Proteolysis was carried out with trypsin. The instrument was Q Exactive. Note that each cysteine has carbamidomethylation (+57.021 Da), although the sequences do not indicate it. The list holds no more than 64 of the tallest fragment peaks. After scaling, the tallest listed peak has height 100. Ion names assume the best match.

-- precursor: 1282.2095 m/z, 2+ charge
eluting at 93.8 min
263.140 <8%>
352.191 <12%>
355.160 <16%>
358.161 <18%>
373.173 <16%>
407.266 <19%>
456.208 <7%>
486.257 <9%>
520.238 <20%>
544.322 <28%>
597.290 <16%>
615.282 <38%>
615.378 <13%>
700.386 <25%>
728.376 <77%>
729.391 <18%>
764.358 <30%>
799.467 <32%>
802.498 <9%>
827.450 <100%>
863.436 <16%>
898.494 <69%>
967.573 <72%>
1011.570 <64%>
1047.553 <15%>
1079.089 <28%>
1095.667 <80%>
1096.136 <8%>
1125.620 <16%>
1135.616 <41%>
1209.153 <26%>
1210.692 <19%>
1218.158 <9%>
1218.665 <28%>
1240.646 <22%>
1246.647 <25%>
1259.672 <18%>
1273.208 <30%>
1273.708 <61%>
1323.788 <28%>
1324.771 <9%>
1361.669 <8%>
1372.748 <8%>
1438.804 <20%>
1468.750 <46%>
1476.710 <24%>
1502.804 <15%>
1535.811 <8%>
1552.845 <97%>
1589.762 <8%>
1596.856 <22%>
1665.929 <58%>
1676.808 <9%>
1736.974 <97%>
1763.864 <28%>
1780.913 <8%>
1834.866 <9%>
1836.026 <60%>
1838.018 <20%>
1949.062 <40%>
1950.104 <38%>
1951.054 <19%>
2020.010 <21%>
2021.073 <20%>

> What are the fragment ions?
407.27 is y3, 544.32 is y4, 799.47 is y7, 967.57 is y9, 1095.67 is y10, 1210.69 is y11, 1323.79 is y12, 1438.80 is y13, 1552.85 is y14, 1665.93 is y15, 1736.97 is y16, 1836.03 is y17, 1096.14 is y20(2+), 1218.16 is y22(2+), 373.17 is b3, 486.26 is b4, 728.38 is b6, 827.45 is b7, 898.49 is b8, 1011.57 is b9, 1125.62 is b10, 1240.65 is b11, 1468.75 is b13, 1596.86 is b14, 1949.06 is b18, 1079.09 is b20(2+), 1135.62 is b21(2+), 1209.15 is b22(2+), 1535.81 is y14-NH3, 355.16 is b3-H2O, 597.29 is b5-H2O, 700.39 is a6, 1273.21 is parent-H2O(2+), 1273.71 is parent-NH3(2+), 358.16 is int. EDL

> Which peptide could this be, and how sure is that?
KEDLEIVAINDLDKPAALAHLFK, 0.99

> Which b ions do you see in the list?
b3, b4, b6, b7, b8, b9, b10, b11, b13, b14, b18, b20, b21 and b22.

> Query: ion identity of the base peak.
m/z 827.450, ion b7, the first 7 residues (KEDLEIV), charge 1+.